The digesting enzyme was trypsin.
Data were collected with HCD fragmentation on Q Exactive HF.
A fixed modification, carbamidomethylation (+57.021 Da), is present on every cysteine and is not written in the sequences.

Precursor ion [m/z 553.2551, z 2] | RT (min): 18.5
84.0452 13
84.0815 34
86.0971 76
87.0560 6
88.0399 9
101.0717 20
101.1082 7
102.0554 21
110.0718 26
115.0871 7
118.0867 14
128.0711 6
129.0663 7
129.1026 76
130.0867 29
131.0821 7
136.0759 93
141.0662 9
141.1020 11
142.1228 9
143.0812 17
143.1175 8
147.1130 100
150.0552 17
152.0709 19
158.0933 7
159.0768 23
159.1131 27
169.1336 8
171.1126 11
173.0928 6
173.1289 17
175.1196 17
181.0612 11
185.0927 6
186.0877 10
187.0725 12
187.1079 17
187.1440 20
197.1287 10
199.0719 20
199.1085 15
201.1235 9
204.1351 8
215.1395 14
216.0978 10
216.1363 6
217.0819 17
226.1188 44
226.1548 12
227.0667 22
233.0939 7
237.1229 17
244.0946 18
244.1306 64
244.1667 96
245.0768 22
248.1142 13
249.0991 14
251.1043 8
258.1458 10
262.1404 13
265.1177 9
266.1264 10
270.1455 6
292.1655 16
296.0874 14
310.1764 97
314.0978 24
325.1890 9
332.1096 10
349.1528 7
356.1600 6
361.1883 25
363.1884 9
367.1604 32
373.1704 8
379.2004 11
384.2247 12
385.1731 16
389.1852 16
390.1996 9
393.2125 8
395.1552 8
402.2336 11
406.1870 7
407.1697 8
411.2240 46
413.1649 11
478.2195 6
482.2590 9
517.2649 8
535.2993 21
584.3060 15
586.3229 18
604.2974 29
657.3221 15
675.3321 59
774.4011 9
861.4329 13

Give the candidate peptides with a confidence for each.
EDSVASDGTPK (prob. 99%)

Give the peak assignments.
84.0452 = Imm-E-H2O, 84.0815 = Imm-K-NH3, 88.0399 = Imm-D, 101.1082 = Imm-K, 102.0554 = a1+, 129.1026 = y1-H2O+, 130.0867 = y1-NH3+, 147.1130 = y1+, 217.0819 = a2+, 226.1548 = y2-H2O+, 227.0667 = b2-H2O+, 244.1667 = y2+, 245.0768 = b2+, 258.1458 = internal SVA, 314.0978 = b3-H2O+, 332.1096 = b3+, 373.1704 = internal DSVA, 384.2247 = y4-H2O+, 402.2336 = y4+, 413.1649 = b4-H2O+, 517.2649 = y5+, 604.2974 = y6+, 657.3221 = y7-H2O+, 675.3321 = y7+, 774.4011 = y8+, 861.4329 = y9+

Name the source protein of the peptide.
ABC transporter domain-containing protein (pmp-4, O45730, Caenorhabditis elegans), residues 52 to 62.

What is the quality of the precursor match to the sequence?
The expected m/z is 553.2540, making the error +1.9 ppm.